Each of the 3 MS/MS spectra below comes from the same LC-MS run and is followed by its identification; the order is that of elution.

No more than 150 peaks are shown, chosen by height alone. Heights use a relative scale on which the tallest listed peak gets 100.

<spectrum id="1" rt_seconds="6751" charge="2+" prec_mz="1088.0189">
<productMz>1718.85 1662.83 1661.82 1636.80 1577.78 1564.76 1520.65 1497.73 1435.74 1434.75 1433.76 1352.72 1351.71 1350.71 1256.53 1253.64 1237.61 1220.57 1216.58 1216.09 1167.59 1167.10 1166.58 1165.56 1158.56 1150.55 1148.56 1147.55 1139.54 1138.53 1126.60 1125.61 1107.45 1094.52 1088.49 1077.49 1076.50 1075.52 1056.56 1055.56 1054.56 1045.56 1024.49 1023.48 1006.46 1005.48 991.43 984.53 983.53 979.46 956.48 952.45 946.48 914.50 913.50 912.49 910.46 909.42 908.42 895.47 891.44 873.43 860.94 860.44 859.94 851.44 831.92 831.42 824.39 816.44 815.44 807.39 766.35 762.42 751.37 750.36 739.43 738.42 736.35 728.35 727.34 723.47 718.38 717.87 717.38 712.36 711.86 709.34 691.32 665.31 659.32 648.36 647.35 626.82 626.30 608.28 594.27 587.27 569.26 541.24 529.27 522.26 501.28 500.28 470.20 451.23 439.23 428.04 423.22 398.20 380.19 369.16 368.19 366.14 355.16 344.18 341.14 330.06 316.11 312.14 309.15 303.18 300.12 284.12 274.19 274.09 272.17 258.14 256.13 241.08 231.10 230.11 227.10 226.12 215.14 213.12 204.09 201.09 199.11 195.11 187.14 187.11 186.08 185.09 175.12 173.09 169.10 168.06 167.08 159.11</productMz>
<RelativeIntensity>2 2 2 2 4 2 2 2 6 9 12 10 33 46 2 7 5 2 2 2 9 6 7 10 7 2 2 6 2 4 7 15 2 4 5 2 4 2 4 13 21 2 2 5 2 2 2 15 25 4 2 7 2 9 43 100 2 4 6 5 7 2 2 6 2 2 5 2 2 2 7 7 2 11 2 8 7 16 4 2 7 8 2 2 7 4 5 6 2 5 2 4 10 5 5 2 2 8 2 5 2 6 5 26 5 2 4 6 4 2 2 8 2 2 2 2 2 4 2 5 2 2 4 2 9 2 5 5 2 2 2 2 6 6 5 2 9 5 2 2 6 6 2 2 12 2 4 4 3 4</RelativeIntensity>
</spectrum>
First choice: SVATGPMT(ph)PQAAAPPAFPEVR, probability 0.99
Error: +0.0 ppm | Protein match: G protein-regulated inducer of neurite outgrowth 1 (GPRIN1, H9FPJ5) | Position in protein: 875-895 | Precursor neutral mass: 2174.023 Da | Residues the ladder does not order: S1-V2, T4-T8, P9-Q10, P15-A16, P18-E19
Interpreted peaks: a2 (159.11), b2-H2O (169.10), AT internal (173.09), y1 (175.12), b2 (187.11), PP internal (195.11), PE-CO internal (199.11), PQ internal (226.12), PE internal (227.10), ATG internal (230.11), TGP internal (256.13), b3 (258.14), y2 (274.19), PQAA internal (368.19), b5-H2O (398.20), PQAAA internal (439.23), y4 (500.28), y4 M+1 (501.28), y5 (647.35), y14-H3PO4(2+) (717.38), y14-H3PO4(2+) M+1 (717.87), y14-H3PO4(2+) M+2 (718.38), b8-H3PO4 (727.34), y7 (815.44), y7 M+1 (816.44), b9-H3PO4 (824.39), y16-H3PO4(2+) (831.42), y17-H3PO4(2+) (859.94), y8-NH3 (895.47), y18-H3PO4(2+) (910.46), y8 (912.49), y8 M+1 (913.50), y8 M+2 (914.50), b10-H3PO4 (952.45), y9 (983.53), y9 M+1 (984.53), b11-H3PO4 (1023.48), b11-H3PO4 M+1 (1024.49), y10 (1054.56), y10 M+1 (1055.56), y10 M+2 (1056.56), b12-H3PO4 (1094.52), y11 (1125.61), y11 M+1 (1126.60), b13-H3PO4 (1165.56), y13 (1350.71), y13 M+1 (1351.71), y13 M+2 (1352.72), y14-H3PO4 (1433.76), b17-H3PO4 (1577.78), y17-H3PO4 (1718.85)

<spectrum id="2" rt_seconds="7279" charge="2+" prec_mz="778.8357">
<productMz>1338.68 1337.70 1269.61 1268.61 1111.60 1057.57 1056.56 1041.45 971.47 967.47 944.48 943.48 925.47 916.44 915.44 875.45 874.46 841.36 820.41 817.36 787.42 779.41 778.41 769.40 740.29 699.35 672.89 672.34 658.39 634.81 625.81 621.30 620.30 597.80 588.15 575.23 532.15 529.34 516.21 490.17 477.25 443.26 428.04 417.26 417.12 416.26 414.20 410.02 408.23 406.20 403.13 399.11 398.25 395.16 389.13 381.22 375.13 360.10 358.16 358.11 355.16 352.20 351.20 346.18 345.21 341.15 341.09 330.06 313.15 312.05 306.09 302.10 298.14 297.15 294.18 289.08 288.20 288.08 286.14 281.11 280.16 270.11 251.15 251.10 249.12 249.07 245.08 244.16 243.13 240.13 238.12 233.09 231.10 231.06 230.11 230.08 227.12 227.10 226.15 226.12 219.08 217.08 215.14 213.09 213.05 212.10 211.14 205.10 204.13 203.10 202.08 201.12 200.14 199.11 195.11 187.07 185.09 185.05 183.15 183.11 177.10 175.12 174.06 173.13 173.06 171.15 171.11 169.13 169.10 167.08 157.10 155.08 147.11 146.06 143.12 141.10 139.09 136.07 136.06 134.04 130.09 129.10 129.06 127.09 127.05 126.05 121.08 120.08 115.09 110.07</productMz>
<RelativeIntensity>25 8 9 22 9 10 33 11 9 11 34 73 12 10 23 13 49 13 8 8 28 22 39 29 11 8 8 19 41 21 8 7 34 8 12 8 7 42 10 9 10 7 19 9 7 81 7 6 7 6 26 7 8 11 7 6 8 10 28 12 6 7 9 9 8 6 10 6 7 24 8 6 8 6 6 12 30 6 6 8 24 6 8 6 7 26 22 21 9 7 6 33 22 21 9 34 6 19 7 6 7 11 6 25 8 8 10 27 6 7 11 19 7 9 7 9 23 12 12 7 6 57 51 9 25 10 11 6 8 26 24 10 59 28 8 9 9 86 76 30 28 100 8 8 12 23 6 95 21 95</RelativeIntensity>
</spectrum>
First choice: (ac)-MDNLS(ph)SEEIQLR, probability 0.95
Error: -1.3 ppm | Precursor neutral mass: 1555.657 Da | Residues the ladder does not order: none
Interpreted peaks: a1 (146.06), b1 (174.06), y1 (175.12), y2 (288.20), b2 (289.08), a3 (375.13), y3-H2O (398.25), b3 (403.13), y3 (416.26), y3 M+1 (417.26), b4 (516.21), y4 (529.34), y10(2+) (634.81), y5 (658.39), y6 (787.42), y7 (874.46), y8-H3PO4 (943.48), y8 (1041.45), y9-H3PO4 (1056.56), y9-H3PO4 M+1 (1057.57), y10 (1268.61), y10 M+1 (1269.61)

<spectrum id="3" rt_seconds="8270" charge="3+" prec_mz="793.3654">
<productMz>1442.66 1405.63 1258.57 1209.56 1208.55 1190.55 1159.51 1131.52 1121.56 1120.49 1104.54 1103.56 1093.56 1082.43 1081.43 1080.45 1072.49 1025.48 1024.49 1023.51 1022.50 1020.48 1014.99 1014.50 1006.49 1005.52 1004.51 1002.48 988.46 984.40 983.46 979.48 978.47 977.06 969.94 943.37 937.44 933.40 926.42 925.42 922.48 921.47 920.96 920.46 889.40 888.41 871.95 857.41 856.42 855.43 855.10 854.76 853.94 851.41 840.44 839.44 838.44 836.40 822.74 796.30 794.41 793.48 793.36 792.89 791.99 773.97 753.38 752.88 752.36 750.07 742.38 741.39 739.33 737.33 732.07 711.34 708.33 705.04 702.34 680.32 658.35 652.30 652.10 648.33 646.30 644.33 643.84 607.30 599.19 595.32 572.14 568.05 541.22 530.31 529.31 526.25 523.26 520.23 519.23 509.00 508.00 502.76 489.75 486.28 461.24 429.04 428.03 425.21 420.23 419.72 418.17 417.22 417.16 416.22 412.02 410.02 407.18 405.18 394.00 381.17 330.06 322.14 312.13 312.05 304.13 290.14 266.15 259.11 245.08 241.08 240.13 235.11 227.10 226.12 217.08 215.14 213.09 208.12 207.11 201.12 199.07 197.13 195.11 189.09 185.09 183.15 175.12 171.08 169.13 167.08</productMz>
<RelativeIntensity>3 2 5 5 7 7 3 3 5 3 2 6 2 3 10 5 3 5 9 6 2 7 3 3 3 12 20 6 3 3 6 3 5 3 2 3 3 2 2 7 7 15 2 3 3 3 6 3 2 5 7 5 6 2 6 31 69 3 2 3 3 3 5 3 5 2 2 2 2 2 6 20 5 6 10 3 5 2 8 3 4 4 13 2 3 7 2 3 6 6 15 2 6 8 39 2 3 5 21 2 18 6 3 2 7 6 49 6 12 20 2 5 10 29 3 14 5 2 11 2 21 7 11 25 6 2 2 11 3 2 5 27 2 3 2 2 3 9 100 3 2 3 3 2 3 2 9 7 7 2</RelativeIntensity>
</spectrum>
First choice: SFSTGADLGHWVTT(ph)PPDIPGSR, probability 0.95
Error: +0.2 ppm | Protein match: Mitochondrial outer membrane protein SLC25A46 (SLC25A46, I0FL96) | Position in protein: 32-53 | Precursor neutral mass: 2377.074 Da | Residues the ladder does not order: S1-F2, T4-H10, P19-S21
Interpreted peaks: ST-H2O internal (171.08), y1 (175.12), PD-CO internal (185.09), ST internal (189.09), PP internal (195.11), VT internal (201.12), a2 (207.11), a2 M+1 (208.12), PD internal (213.09), b2 (235.11), b3-H2O (304.13), b3 (322.14), GHW internal (381.17), b4-H2O (405.18), y4 (416.22), y4 M+1 (417.22), y8(2+) (419.72), y8(2+) M+1 (420.23), y9-H3PO4(2+) (461.24), y5 (529.31), y5 M+1 (530.31), y6 (644.33), b13(2+) (680.32), y7 (741.39), precursor(3+) (793.36), y8 (838.44), y8 M+1 (839.44), y8 M+2 (840.44), y9-H3PO4 (921.47), y9-H3PO4 M+1 (922.48), y18-NH3(2+) (969.94), y19-NH3(2+) (1020.48), y20-H3PO4(2+) (1023.51), y20(2+) (1072.49), y10 (1120.49), a11 (1131.52), b11 (1159.51), b12 (1258.57), y12 (1405.63), b14-H3PO4 (1442.66)

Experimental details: Organisms in this study: Macaca mulatta and Rattus norvegicus. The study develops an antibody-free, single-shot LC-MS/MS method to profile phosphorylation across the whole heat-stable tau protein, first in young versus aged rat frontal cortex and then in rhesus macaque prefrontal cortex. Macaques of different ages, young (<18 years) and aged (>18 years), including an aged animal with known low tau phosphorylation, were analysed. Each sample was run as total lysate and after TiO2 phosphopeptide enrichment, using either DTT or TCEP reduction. Recorded for this sample: material: dorsolateral prefrontal cortex; time: 28.6 years of age; age group: aged; extract: heat-stable fraction, TiO2 phosphopeptide enrichment. Digested with trypsin. Mass spectrometer: Q Exactive.